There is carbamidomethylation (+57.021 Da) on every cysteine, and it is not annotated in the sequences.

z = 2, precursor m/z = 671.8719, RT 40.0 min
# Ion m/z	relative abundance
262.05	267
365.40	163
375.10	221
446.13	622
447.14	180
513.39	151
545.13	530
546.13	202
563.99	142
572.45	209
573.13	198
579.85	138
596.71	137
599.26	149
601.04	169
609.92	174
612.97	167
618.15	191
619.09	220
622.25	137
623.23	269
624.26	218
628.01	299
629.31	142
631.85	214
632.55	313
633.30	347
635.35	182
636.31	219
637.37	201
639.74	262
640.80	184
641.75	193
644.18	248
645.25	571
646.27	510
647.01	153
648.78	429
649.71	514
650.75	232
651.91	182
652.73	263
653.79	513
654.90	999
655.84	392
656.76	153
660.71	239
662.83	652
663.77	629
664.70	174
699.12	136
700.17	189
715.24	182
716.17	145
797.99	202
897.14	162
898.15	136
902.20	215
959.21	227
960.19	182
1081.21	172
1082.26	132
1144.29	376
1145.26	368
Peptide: VVGQDEAVVAISR
Chance of being right: 99%
PTMs: none
Theoretical neutral mass: 1341.7252 Da
Precursor error: +3.0 ppm
Matched intensity: 28%
Bonds covered: 9 of 12
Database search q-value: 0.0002
Neutral mass: 1341.729 Da
Annotation:
662.83: precursor-H2O(2+)
446.13: y4
545.13: y5
1144.29: y11
628.01: b6
262.05: y2
644.18: y6
959.21: y9
375.10: y3
546.13: y5 M+1
715.24: y7
447.14: y4 M+1
1081.21: b11
897.14: b9
622.25: y12(2+)
699.12: b7
1082.26: b11 M+1

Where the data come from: Untargeted LC-MS runs of samples labelled Opuntia (prickly pear cactus), in two groups coded E and EndoR that were acquired on different occasions. Enzyme used for proteolysis: trypsin. The method of fragmentation was CID. Fragments were measured at unit resolution, so match them within 0.5 m/z.